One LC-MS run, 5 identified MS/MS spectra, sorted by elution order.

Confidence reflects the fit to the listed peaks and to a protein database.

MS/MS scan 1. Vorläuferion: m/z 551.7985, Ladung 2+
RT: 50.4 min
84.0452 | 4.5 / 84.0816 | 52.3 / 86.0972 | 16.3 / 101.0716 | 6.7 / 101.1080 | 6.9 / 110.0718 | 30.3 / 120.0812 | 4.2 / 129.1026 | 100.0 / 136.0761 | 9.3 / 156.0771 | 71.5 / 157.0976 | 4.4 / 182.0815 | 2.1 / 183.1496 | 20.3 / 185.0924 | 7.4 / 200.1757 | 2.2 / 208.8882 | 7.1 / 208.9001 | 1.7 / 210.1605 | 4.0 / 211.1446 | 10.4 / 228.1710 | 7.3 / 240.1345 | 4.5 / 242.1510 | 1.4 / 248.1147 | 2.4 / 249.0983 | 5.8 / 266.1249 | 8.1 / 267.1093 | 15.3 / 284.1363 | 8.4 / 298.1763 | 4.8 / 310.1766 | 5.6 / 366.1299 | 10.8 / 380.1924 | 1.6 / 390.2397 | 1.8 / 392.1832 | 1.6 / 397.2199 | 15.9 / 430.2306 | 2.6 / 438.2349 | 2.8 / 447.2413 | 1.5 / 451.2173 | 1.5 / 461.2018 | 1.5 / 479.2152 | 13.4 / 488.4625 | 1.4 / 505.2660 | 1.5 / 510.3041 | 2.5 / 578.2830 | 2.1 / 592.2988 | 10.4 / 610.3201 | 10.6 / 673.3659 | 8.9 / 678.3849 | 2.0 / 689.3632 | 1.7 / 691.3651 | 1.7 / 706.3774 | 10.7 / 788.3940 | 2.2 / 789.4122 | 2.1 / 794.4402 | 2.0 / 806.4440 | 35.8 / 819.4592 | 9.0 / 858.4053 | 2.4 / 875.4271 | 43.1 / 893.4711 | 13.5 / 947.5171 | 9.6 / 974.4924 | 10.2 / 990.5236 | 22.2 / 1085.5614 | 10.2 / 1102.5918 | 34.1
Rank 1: KVSDYILQH (confidence 99%)
Annotation:
84.0452 | 4.5 imm(Q-NH3) / 84.0816 | 52.3 imm(K-NH3) / 86.0972 | 16.3 imm(L/I) / 101.0716 | 6.7 imm(Q) / 101.1080 | 6.9 a1 / 110.0718 | 30.3 imm(H) / 120.0812 | 4.2 ? / 129.1026 | 100.0 ? / 136.0761 | 9.3 imm(Y) / 156.0771 | 71.5 y1 / 157.0976 | 4.4 ? / 182.0815 | 2.1 ? / 183.1496 | 20.3 ? / 185.0924 | 7.4 ? / 200.1757 | 2.2 a2 / 208.8882 | 7.1 ? / 208.9001 | 1.7 ? / 210.1605 | 4.0 b2-H2O / 211.1446 | 10.4 b2-NH3 / 228.1710 | 7.3 b2 / 240.1345 | 4.5 ? / 242.1510 | 1.4 LQ internal / 248.1147 | 2.4 ? / 249.0983 | 5.8 ? / 266.1249 | 8.1 y2-H2O / 267.1093 | 15.3 y2-NH3 / 284.1363 | 8.4 y2 / 298.1763 | 4.8 b3-NH3 / 310.1766 | 5.6 ? / 366.1299 | 10.8 SDY internal / 380.1924 | 1.6 y3-NH3 / 390.2397 | 1.8 YIL internal / 392.1832 | 1.6 DYI internal / 397.2199 | 15.9 y3 / 430.2306 | 2.6 b4 / 438.2349 | 2.8 ? / 447.2413 | 1.5 ? / 451.2173 | 1.5 ? / 461.2018 | 1.5 ? / 479.2152 | 13.4 SDYI internal / 488.4625 | 1.4 ? / 505.2660 | 1.5 DYIL internal / 510.3041 | 2.5 y4 / 578.2830 | 2.1 ? / 592.2988 | 10.4 ? / 610.3201 | 10.6 ? / 673.3659 | 8.9 y5 / 678.3849 | 2.0 a6 / 689.3632 | 1.7 ? / 691.3651 | 1.7 ? / 706.3774 | 10.7 b6 / 788.3940 | 2.2 y6 / 789.4122 | 2.1 ? / 794.4402 | 2.0 ? / 806.4440 | 35.8 ? / 819.4592 | 9.0 b7 / 858.4053 | 2.4 y7-NH3 / 875.4271 | 43.1 y7 / 893.4711 | 13.5 ? / 947.5171 | 9.6 b8 / 974.4924 | 10.2 y8 / 990.5236 | 22.2 ? / 1085.5614 | 10.2 ? / 1102.5918 | 34.1 precursor

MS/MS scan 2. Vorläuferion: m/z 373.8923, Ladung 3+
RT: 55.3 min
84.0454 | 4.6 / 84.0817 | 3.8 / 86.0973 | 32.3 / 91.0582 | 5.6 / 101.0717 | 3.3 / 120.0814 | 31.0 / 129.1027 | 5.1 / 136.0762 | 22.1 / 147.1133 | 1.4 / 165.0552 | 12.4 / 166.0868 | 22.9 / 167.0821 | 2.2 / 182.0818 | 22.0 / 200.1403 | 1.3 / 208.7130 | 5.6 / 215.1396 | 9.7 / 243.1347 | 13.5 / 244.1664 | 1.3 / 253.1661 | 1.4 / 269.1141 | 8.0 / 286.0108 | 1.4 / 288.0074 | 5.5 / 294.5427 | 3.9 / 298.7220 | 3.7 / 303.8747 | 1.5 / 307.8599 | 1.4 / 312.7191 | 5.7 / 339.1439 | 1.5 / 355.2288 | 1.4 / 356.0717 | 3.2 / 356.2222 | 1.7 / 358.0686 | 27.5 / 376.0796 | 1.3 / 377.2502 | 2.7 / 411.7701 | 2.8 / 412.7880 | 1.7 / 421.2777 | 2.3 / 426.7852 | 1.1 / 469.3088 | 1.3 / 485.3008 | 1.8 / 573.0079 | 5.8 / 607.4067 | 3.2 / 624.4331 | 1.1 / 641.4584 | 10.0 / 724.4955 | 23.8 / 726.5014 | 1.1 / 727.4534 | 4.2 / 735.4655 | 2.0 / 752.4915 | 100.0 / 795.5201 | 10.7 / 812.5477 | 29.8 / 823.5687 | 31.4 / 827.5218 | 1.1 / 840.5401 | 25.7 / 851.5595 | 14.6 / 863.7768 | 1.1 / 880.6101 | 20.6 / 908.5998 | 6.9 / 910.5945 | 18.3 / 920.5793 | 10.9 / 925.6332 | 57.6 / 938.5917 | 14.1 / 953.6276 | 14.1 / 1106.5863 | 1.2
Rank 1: RRVLVQVSY (confidence 99%)
Annotation:
84.0454 | 4.6 imm(Q-NH3) / 84.0817 | 3.8 ? / 86.0973 | 32.3 imm(L/I) / 91.0582 | 5.6 ? / 101.0717 | 3.3 imm(Q) / 120.0814 | 31.0 ? / 129.1027 | 5.1 ? / 136.0762 | 22.1 imm(Y) / 147.1133 | 1.4 ? / 165.0552 | 12.4 ? / 166.0868 | 22.9 ? / 167.0821 | 2.2 ? / 182.0818 | 22.0 y1 / 200.1403 | 1.3 ? / 208.7130 | 5.6 ? / 215.1396 | 9.7 ? / 243.1347 | 13.5 ? / 244.1664 | 1.3 ? / 253.1661 | 1.4 ? / 269.1141 | 8.0 y2 / 286.0108 | 1.4 ? / 288.0074 | 5.5 ? / 294.5427 | 3.9 ? / 298.7220 | 3.7 ? / 303.8747 | 1.5 ? / 307.8599 | 1.4 ? / 312.7191 | 5.7 b5²⁺ / 339.1439 | 1.5 ? / 355.2288 | 1.4 ? / 356.0717 | 3.2 ? / 356.2222 | 1.7 ? / 358.0686 | 27.5 ? / 376.0796 | 1.3 ? / 377.2502 | 2.7 ? / 411.7701 | 2.8 ? / 412.7880 | 1.7 ? / 421.2777 | 2.3 ? / 426.7852 | 1.1 ? / 469.3088 | 1.3 ? / 485.3008 | 1.8 ? / 573.0079 | 5.8 ? / 607.4067 | 3.2 b5-NH3 / 624.4331 | 1.1 b5 / 641.4584 | 10.0 ? / 724.4955 | 23.8 a6 / 726.5014 | 1.1 ? / 727.4534 | 4.2 ? / 735.4655 | 2.0 b6-NH3 / 752.4915 | 100.0 b6 / 795.5201 | 10.7 ? / 812.5477 | 29.8 ? / 823.5687 | 31.4 a7 / 827.5218 | 1.1 ? / 840.5401 | 25.7 ? / 851.5595 | 14.6 b7 / 863.7768 | 1.1 ? / 880.6101 | 20.6 ? / 908.5998 | 6.9 ? / 910.5945 | 18.3 a8 / 920.5793 | 10.9 b8-H2O / 925.6332 | 57.6 ? / 938.5917 | 14.1 b8 / 953.6276 | 14.1 ? / 1106.5863 | 1.2 ?

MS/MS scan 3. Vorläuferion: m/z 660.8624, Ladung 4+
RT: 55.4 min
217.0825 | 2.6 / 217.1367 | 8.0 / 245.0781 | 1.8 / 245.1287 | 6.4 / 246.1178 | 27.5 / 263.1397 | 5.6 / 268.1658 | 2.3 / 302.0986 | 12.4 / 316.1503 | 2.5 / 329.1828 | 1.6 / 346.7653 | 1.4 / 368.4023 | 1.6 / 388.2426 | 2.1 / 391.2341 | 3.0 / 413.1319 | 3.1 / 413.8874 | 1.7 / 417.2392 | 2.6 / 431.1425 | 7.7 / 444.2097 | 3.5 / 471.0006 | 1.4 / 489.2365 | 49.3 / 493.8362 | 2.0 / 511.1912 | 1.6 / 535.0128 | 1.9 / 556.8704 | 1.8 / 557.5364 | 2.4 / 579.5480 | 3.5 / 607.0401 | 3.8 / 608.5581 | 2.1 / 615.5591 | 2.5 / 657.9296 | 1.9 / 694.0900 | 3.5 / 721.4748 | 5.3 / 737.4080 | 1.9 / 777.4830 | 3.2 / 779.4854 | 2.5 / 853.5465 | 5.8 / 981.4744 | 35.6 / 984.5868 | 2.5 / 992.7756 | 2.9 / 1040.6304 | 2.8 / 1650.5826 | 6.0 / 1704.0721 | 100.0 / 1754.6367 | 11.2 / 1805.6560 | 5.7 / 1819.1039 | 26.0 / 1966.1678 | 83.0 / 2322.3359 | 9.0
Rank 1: [Acetyl]-SGDEMIFDPTMSKKKKKKKKPF (confidence 90%)
Annotation:
217.0825 | 2.6 DE-CO internal / 217.1367 | 8.0 ? / 245.0781 | 1.8 DE internal / 245.1287 | 6.4 y2-H2O / 246.1178 | 27.5 ? / 263.1397 | 5.6 y2 / 268.1658 | 2.3 ? / 302.0986 | 12.4 b3 / 316.1503 | 2.5 ? / 329.1828 | 1.6 ? / 346.7653 | 1.4 ? / 368.4023 | 1.6 ? / 388.2426 | 2.1 ? / 391.2341 | 3.0 y3 / 413.1319 | 3.1 b4-H2O / 413.8874 | 1.7 ? / 417.2392 | 2.6 ? / 431.1425 | 7.7 b4 / 444.2097 | 3.5 ? / 471.0006 | 1.4 ? / 489.2365 | 49.3 ? / 493.8362 | 2.0 ? / 511.1912 | 1.6 ? / 535.0128 | 1.9 ? / 556.8704 | 1.8 ? / 557.5364 | 2.4 ? / 579.5480 | 3.5 ? / 607.0401 | 3.8 y15³⁺ / 608.5581 | 2.1 ? / 615.5591 | 2.5 ? / 657.9296 | 1.9 ? / 694.0900 | 3.5 ? / 721.4748 | 5.3 ? / 737.4080 | 1.9 ? / 777.4830 | 3.2 ? / 779.4854 | 2.5 ? / 853.5465 | 5.8 ? / 981.4744 | 35.6 ? / 984.5868 | 2.5 ? / 992.7756 | 2.9 ? / 1040.6304 | 2.8 ? / 1650.5826 | 6.0 ? / 1704.0721 | 100.0 y14 / 1754.6367 | 11.2 ? / 1805.6560 | 5.7 ? / 1819.1039 | 26.0 y15 / 1966.1678 | 83.0 y16 / 2322.3359 | 9.0 y19-NH3

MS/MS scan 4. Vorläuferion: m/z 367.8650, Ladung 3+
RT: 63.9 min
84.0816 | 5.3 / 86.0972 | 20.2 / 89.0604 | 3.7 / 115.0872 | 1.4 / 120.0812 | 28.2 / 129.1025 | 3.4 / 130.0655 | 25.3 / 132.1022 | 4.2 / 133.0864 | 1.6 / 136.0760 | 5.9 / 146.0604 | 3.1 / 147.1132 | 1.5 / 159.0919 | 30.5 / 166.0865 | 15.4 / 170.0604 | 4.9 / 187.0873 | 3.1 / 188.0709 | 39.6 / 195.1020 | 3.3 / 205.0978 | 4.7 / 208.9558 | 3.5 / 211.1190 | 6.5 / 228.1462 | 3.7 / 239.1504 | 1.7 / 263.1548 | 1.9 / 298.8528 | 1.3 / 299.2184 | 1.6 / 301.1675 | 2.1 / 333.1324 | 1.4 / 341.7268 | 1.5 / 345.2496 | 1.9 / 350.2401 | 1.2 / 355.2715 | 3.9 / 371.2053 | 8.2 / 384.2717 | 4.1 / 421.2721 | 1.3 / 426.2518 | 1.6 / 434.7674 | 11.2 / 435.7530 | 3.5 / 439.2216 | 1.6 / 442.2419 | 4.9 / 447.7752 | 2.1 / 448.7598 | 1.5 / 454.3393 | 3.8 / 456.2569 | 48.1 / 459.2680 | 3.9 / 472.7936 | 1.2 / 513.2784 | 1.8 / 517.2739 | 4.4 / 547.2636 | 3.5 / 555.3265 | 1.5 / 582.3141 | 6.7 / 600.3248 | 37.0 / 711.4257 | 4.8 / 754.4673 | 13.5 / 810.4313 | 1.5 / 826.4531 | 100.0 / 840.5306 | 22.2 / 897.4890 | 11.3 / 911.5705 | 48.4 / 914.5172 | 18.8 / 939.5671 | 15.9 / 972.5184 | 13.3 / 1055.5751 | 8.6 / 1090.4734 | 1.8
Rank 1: ARLDVRDAW (confidence 99%)
Annotation:
84.0816 | 5.3 ? / 86.0972 | 20.2 imm(L/I) / 89.0604 | 3.7 ? / 115.0872 | 1.4 ? / 120.0812 | 28.2 ? / 129.1025 | 3.4 ? / 130.0655 | 25.3 ? / 132.1022 | 4.2 ? / 133.0864 | 1.6 ? / 136.0760 | 5.9 ? / 146.0604 | 3.1 ? / 147.1132 | 1.5 ? / 159.0919 | 30.5 imm(W) / 166.0865 | 15.4 ? / 170.0604 | 4.9 ? / 187.0873 | 3.1 y1-H2O / 188.0709 | 39.6 ? / 195.1020 | 3.3 ? / 205.0978 | 4.7 y1 / 208.9558 | 3.5 ? / 211.1190 | 6.5 b2-NH3 / 228.1462 | 3.7 b2 / 239.1504 | 1.7 ? / 263.1548 | 1.9 ? / 298.8528 | 1.3 ? / 299.2184 | 1.6 ? / 301.1675 | 2.1 ? / 333.1324 | 1.4 ? / 341.7268 | 1.5 ? / 345.2496 | 1.9 ? / 350.2401 | 1.2 ? / 355.2715 | 3.9 ? / 371.2053 | 8.2 DVR internal / 384.2717 | 4.1 ? / 421.2721 | 1.3 ? / 426.2518 | 1.6 ? / 434.7674 | 11.2 ? / 435.7530 | 3.5 ? / 439.2216 | 1.6 ? / 442.2419 | 4.9 VRDA internal / 447.7752 | 2.1 ? / 448.7598 | 1.5 ? / 454.3393 | 3.8 ? / 456.2569 | 48.1 b4 / 459.2680 | 3.9 ? / 472.7936 | 1.2 ? / 513.2784 | 1.8 ? / 517.2739 | 4.4 ? / 547.2636 | 3.5 y4 / 555.3265 | 1.5 b5 / 582.3141 | 6.7 ? / 600.3248 | 37.0 ? / 711.4257 | 4.8 b6 / 754.4673 | 13.5 ? / 810.4313 | 1.5 ? / 826.4531 | 100.0 b7 / 840.5306 | 22.2 ? / 897.4890 | 11.3 b8 / 911.5705 | 48.4 ? / 914.5172 | 18.8 ? / 939.5671 | 15.9 ? / 972.5184 | 13.3 ? / 1055.5751 | 8.6 ? / 1090.4734 | 1.8 ?

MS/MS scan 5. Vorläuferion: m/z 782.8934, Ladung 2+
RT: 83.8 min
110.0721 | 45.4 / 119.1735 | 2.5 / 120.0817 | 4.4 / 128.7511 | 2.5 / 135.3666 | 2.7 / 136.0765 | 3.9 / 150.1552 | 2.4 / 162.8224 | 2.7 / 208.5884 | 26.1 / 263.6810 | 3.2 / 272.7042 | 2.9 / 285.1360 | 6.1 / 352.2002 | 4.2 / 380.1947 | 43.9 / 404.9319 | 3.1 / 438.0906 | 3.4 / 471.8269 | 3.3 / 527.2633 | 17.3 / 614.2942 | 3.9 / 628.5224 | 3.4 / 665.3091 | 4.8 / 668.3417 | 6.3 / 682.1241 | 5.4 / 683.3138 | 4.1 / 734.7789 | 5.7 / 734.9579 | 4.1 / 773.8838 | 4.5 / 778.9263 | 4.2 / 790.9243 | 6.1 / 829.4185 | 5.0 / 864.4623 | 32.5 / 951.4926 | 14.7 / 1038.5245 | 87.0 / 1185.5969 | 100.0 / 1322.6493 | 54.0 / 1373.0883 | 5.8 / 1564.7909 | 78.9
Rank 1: [Acetyl]-SIHFSSPVFTSRSA (confidence 90%)
Annotation:
110.0721 | 45.4 imm(H) / 119.1735 | 2.5 ? / 120.0817 | 4.4 imm(F) / 128.7511 | 2.5 ? / 135.3666 | 2.7 ? / 136.0765 | 3.9 ? / 150.1552 | 2.4 ? / 162.8224 | 2.7 ? / 208.5884 | 26.1 ? / 263.6810 | 3.2 ? / 272.7042 | 2.9 ? / 285.1360 | 6.1 HF internal / 352.2002 | 4.2 a3 / 380.1947 | 43.9 b3 / 404.9319 | 3.1 ? / 438.0906 | 3.4 ? / 471.8269 | 3.3 ? / 527.2633 | 17.3 b4 / 614.2942 | 3.9 b5 / 628.5224 | 3.4 ? / 665.3091 | 4.8 ? / 668.3417 | 6.3 y6 / 682.1241 | 5.4 ? / 683.3138 | 4.1 b6-H2O / 734.7789 | 5.7 ? / 734.9579 | 4.1 ? / 773.8838 | 4.5 precursor-H2O²⁺ / 778.9263 | 4.2 ? / 790.9243 | 6.1 ? / 829.4185 | 5.0 ? / 864.4623 | 32.5 y8 / 951.4926 | 14.7 y9 / 1038.5245 | 87.0 y10 / 1185.5969 | 100.0 y11 / 1322.6493 | 54.0 y12 / 1373.0883 | 5.8 ? / 1564.7909 | 78.9 precursor

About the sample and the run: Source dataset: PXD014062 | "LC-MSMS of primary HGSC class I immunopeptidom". Species: Homo sapiens. Sample details: material: ovarian tumor tissue; clinical group: high-grade serous ovarian carcinoma; extract: MHC class I immunoprecipitated peptides (W6/32). Protease: none. Instrument: Q Exactive HF.